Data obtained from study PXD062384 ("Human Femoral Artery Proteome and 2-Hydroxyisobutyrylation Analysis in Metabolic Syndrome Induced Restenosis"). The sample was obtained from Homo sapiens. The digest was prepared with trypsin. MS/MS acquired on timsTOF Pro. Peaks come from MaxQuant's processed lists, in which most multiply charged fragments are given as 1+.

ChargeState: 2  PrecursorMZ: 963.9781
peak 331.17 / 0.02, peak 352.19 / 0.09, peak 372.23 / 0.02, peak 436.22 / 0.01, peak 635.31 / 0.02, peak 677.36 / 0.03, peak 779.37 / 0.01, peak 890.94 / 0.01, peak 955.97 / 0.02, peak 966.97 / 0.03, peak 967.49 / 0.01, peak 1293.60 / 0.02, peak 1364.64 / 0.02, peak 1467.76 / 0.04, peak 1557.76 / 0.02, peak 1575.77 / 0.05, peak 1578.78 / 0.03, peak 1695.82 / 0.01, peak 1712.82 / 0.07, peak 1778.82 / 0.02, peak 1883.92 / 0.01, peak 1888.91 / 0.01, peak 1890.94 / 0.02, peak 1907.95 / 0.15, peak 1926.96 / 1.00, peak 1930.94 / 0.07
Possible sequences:
* TLHPDLGTDKDKEQW[+15.9949]K, 40%
* other, 60%
Measured neutral mass: 1925.942 Da
Ion assignments: y13 = 1575.77, y14 = 1712.82, b3 = 352.19, b6 = 677.36, b14 = 1578.78, b15^2 = 890.94, y13-18 = 1557.76, y13-18^2 = 779.37, y14-17 = 1695.82, parent = 1926.96